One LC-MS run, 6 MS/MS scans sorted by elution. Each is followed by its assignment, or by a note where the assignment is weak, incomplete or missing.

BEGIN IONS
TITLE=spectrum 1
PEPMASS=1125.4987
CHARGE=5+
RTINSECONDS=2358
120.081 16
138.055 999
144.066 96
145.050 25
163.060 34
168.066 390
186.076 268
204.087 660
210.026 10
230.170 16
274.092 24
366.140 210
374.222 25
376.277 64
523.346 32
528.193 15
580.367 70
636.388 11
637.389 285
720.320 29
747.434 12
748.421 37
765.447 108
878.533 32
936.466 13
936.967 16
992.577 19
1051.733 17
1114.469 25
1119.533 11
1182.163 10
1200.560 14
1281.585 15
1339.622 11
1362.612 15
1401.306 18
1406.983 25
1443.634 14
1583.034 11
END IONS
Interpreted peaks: nothing assigned
Peptide call: none found

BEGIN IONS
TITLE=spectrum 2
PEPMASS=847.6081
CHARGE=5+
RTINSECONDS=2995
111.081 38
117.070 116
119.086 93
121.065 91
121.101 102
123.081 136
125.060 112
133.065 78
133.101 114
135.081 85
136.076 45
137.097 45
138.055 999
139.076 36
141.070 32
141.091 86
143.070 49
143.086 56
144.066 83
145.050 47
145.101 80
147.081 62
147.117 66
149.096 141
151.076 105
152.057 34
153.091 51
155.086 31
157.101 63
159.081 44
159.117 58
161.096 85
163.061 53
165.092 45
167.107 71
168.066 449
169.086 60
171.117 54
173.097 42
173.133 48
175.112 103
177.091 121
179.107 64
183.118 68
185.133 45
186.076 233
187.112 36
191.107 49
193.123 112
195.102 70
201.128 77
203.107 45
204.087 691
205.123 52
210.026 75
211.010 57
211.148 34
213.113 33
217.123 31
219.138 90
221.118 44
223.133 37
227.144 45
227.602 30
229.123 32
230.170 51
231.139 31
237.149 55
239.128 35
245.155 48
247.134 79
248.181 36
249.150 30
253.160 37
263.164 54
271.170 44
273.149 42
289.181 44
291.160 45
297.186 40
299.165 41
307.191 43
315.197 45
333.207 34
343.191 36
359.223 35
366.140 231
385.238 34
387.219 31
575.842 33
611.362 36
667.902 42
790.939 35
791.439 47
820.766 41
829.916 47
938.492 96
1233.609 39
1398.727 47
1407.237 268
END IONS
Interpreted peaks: nothing assigned
Peptide call: unidentified

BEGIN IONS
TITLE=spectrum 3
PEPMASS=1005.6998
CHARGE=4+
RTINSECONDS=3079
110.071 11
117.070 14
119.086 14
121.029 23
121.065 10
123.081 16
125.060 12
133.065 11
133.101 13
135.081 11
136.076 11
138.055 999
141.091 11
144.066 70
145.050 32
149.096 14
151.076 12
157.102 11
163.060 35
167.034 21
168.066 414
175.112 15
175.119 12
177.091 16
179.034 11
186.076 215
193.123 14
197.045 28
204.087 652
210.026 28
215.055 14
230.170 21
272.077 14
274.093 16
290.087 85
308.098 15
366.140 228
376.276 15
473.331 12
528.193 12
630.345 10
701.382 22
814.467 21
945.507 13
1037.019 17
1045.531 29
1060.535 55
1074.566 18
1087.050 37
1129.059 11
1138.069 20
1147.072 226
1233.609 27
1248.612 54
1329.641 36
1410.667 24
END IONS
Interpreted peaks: [(175.119, "y1"), (630.345, "b5"), (701.382, "b6"), (814.467, "b7"), (945.507, "b8"), (1060.535, "b9"), (138.055, "ox HexNAc fragment"), (144.066, "ox HexNAc fragment"), (168.066, "ox HexNAc-2H2O"), (186.076, "ox HexNAc-H2O"), (204.087, "ox HexNAc"), (290.087, "ox NeuGc-H2O"), (308.098, "ox NeuGc"), (366.140, "ox HexHexNAc"), (528.193, "ox Hex2HexNAc"), (1045.531, "Y0^2"), (1147.072, "Y1^2"), (1248.612, "Y2^2"), (1329.641, "Y3^2"), (1410.667, "Y4^2"), (230.170, "cleaved tag")]
Peptide call: (tmt)-GTAGNALMDGASQLVGENR, glycosylated (about 1930 Da of glycan, composition uncertain), 90%

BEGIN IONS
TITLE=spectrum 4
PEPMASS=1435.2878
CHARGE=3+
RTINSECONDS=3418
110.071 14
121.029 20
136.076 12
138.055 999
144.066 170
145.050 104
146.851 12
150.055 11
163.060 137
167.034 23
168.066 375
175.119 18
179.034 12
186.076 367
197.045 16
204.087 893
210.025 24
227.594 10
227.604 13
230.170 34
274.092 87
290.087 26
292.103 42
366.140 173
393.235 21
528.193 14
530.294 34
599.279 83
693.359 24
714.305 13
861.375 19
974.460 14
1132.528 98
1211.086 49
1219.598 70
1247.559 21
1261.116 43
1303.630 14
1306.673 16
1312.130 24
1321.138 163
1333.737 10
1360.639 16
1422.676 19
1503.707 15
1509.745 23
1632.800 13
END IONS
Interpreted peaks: [(175.119, "y1"), (599.279, "y5"), (714.305, "y6"), (861.375, "y7"), (974.460, "y8"), (1132.528, "y10"), (1247.559, "y11"), (1360.639, "y12"), (393.235, "b1"), (530.294, "b2"), (693.359, "b3"), (1306.673, "b9"), (138.055, "ox HexNAc fragment"), (144.066, "ox HexNAc fragment"), (168.066, "ox HexNAc-2H2O"), (186.076, "ox HexNAc-H2O"), (204.087, "ox HexNAc"), (366.140, "ox HexHexNAc"), (528.193, "ox Hex2HexNAc"), (1219.598, "Y0^2"), (1321.138, "Y1^2"), (1422.676, "Y2^2"), (1503.707, "Y3^2"), (110.071, "immonium H"), (136.076, "immonium Y"), (230.170, "cleaved tag")]
Peptide call: (tmt)-YHYNGTLLDGTLFDSSYSR, glycosylated (about 1865 Da of glycan, composition uncertain), taking the precursor as the M+1 isotope peak, 90%

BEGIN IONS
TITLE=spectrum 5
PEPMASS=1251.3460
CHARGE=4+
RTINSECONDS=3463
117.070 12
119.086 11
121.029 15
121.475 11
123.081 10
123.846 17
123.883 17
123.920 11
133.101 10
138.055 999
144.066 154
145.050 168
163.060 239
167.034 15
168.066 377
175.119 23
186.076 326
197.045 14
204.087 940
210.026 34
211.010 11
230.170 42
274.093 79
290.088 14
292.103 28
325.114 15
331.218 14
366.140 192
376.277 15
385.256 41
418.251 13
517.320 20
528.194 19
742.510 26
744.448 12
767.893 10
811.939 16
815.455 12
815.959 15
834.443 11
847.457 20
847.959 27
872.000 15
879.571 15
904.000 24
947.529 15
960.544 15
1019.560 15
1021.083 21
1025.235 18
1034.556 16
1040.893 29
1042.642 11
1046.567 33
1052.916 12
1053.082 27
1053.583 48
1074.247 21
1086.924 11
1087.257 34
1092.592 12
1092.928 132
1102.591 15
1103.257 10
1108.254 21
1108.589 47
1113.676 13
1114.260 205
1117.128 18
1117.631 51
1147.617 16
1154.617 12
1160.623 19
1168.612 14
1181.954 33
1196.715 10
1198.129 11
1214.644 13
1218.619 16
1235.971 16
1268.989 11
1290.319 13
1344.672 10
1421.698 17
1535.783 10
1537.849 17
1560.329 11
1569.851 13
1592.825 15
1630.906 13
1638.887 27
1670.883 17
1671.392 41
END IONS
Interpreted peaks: [(175.119, "y1"), (385.256, "y3"), (742.510, "y4"), (879.571, "y5"), (1042.642, "y6"), (1113.676, "y7"), (811.939, "y11^2"), (847.457, "y12^2"), (904.000, "y13^2"), (960.544, "y14^2"), (1053.082, "y16^2"), (331.218, "b1"), (418.251, "b2"), (517.320, "b3"), (744.448, "b5"), (1218.619, "b10"), (1196.715, "y8-CH4SO"), (815.455, "y12-CH4SO^2"), (872.000, "y13-CH4SO^2"), (1021.083, "y16-CH4SO^2"), (138.055, "ox HexNAc fragment"), (144.066, "ox HexNAc fragment"), (168.066, "ox HexNAc-2H2O"), (186.076, "ox HexNAc-H2O"), (204.087, "ox HexNAc"), (366.140, "ox HexHexNAc"), (528.194, "ox Hex2HexNAc"), (1046.567, "Y0^3"), (1114.260, "Y1^3"), (1181.954, "Y2^3"), (1235.971, "Y3^3"), (1670.883, "Y1^2"), (230.170, "cleaved tag"), (815.959, "y12-CH4SO^2 isotope"), (847.959, "y12^2 isotope"), (1053.583, "y16^2 isotope"), (1671.392, "Y1^2 isotope")]
Peptide call: (tmt)-TSVNLSSDGQIIASQFM(ox)AYHK(tmt)PLR plus an N-glycan near 1865 Da; its composition is open, 90%

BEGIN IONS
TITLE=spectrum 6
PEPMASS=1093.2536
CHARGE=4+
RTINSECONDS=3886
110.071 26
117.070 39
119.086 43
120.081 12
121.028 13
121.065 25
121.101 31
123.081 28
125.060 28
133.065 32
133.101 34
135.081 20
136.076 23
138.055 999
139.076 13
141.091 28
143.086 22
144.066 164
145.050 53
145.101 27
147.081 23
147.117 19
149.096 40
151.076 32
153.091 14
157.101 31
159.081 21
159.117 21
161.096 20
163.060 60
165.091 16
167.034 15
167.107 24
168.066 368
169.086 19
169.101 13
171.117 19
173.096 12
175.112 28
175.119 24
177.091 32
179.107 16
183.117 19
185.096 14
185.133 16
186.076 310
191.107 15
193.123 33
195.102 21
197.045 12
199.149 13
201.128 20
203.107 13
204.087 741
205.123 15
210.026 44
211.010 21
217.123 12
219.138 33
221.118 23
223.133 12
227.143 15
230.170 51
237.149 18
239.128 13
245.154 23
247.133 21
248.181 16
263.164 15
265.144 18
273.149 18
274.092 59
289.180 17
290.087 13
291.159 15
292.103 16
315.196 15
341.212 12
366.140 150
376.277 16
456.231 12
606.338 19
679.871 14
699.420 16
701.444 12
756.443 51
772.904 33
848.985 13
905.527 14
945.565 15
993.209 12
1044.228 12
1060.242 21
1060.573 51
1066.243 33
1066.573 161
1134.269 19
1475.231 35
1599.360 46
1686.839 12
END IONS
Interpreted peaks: nothing assigned
Peptide call: no confident match

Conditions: The sample is from Mus musculus. Experimental condition: strain: C57BL/6N; material: small intestine; extract: glycopeptide enriched (ZIC-HILIC); sex: 5 male and 5 female mice plus pooled reference in one TMT set. Proteolytic enzyme: trypsin. The instrument in this experiment was Orbitrap Exploris 240; ions were fragmented by HCD.